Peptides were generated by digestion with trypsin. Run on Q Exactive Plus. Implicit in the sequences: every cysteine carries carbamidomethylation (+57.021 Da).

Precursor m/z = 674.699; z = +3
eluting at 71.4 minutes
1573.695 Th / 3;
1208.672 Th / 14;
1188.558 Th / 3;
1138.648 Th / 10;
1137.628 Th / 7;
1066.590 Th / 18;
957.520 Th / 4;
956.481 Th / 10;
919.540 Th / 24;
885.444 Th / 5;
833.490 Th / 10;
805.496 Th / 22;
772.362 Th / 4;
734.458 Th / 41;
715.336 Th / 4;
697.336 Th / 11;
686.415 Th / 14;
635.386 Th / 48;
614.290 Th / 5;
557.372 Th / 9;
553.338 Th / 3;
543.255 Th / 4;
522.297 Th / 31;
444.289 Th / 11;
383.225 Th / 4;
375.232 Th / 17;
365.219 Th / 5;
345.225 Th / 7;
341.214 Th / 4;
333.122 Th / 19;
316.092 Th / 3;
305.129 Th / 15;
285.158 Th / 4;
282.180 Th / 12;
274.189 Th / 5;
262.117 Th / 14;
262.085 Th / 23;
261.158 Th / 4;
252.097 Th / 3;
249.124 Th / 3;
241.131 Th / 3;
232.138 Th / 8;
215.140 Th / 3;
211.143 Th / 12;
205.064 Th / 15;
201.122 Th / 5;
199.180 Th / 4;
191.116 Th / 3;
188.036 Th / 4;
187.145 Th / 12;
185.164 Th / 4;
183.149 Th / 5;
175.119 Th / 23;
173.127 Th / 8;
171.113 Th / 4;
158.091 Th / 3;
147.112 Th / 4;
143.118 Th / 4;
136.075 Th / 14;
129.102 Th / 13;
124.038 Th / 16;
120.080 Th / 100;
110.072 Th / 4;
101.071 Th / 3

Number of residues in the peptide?
20 residues in total.

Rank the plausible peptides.
GM[Oxidation]GAPLATVAAFNAVLFTVR, high

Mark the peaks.
120.080 (imm. F), 143.118 (internal-VA-CO), 158.091 (y1-NH3), 171.113 (internal-VA), 173.127 (internal-TV-CO), 175.119 (y1), 183.149 (internal-PL-CO), 201.122 (internal-TV), 205.064 (b2), 211.143 (internal-PL), 249.124 (internal-FT), 261.158 (internal-LF), 262.085 (b3), 262.117 (internal-FN), 274.189 (y2), 282.180 (internal-APL), 305.129 (a4), 333.122 (b4), 375.232 (y3), 383.225 (internal-PLAT), 522.297 (y4), 543.255 (b6), 614.290 (b7), 635.386 (y5), 697.336 (b8-H2O), 715.336 (b8), 734.458 (y6), 805.496 (y7), 885.444 (b10), 919.540 (y8), 956.481 (b11), 1066.590 (y9), 1137.628 (y10), 1208.672 (y11)